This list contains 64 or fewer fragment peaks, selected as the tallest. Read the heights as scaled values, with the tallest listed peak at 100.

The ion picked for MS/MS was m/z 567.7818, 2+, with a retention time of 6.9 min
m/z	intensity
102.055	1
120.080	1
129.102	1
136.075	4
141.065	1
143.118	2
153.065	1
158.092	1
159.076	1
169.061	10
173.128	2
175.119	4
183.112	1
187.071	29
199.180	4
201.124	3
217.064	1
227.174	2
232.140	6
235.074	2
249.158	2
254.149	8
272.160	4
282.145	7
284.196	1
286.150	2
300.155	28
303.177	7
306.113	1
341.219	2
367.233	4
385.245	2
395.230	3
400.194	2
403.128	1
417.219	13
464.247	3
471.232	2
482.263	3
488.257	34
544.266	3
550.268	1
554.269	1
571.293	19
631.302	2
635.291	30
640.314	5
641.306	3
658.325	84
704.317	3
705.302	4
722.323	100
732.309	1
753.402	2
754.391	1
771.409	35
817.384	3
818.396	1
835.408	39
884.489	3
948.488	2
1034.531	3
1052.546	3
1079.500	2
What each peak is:
- 175.12: y1 +R
- 232.14: y2 +G
- 303.18: y3 +A
- 417.22: y4 +N
- 488.26: y5 +A
- 635.29: y6 +M(ox)
- 722.32: y7 +S
- 835.41: y8 +L
- 948.49: y9 +L
- 187.07: b2 +EG
- 300.16: b3 +L
- 158.09: y1-NH3
- 286.15: y3-NH3
- 400.19: y4-NH3
- 471.23: y5-NH3
- 571.29: y6-CH4SO
- 658.33: y7-CH4SO
- 704.32: y7-H2O
- 705.30: y7-NH3
- 771.41: y8-CH4SO
- 884.49: y9-CH4SO
- 169.06: b2-H2O
- 282.15: b3-H2O
- 395.23: b4-H2O
- 482.26: b5-H2O
- 102.06: a1
- 159.08: a2
- 272.16: a3
- 173.13: int. LS-CO
- 183.11: int. LS-H2O
- 199.18: int. LL-CO
- 201.12: int. LS
- 217.06: int. SM(ox)-H2O
- 227.17: int. LL
- 235.07: int. SM(ox)
- 284.20: int. GLL
- 306.11: int. SM(ox)A
Candidates, best first:
1. EGLLSM(ox)ANAGR (near certain, 99%)
PTMs: oxidation on M6
Formula: C45H79N15O17S
Theoretical neutral mass: 1133.5499 Da
Precursor mass error: -0.8 ppm
Share of listed intensity explained: 88%
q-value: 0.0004
Neutral mass: 1133.549 Da

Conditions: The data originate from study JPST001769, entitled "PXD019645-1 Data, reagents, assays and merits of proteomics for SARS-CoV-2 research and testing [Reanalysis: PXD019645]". Proteolysis: trypsin. The mass spectrometer was Orbitrap Fusion Lumos.